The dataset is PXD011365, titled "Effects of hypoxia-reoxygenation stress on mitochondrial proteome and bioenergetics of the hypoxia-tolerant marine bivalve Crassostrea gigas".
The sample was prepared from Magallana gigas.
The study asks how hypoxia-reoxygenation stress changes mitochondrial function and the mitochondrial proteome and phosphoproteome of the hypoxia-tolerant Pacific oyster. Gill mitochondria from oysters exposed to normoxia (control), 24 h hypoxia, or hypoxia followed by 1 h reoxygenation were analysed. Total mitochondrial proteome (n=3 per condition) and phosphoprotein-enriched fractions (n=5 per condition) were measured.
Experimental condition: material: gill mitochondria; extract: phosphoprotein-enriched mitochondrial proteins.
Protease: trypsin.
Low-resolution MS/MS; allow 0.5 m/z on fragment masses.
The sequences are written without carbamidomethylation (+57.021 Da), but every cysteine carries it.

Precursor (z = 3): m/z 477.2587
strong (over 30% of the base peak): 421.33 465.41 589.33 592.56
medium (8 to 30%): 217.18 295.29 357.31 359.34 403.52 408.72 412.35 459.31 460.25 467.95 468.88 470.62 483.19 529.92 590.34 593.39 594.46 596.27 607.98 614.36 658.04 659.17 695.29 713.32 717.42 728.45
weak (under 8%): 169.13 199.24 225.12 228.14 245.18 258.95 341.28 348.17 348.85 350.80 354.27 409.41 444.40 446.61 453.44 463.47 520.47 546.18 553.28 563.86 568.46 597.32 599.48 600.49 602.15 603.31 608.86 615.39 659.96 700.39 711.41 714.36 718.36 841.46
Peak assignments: y5 589.33 | y5++ 295.29 | y6 717.42 | y6++ 359.34 | y7++ 408.72 | y8++ 465.41 | y9++ 529.92 | b5 614.36 | b6 713.32 | b6++ 357.31 | b7 841.46 | b7++ 421.33 | b2-H2O 225.12 | b3-H2O 354.27 | b4-H2O 483.19 | b5-H2O 596.27 | b7-H2O++ 412.35 | y5 isotope 590.34 | b5 isotope 615.39 | b6 isotope 714.36 | y6 isotope 718.36
Candidates, best first:
1. ELEEIVQPIMTK (99%)
Molecular formula: C63H108N14O21S
Error: +0.6 ppm
Backbone bonds with an ion: 5 of 11
Observed mass: 1428.754 Da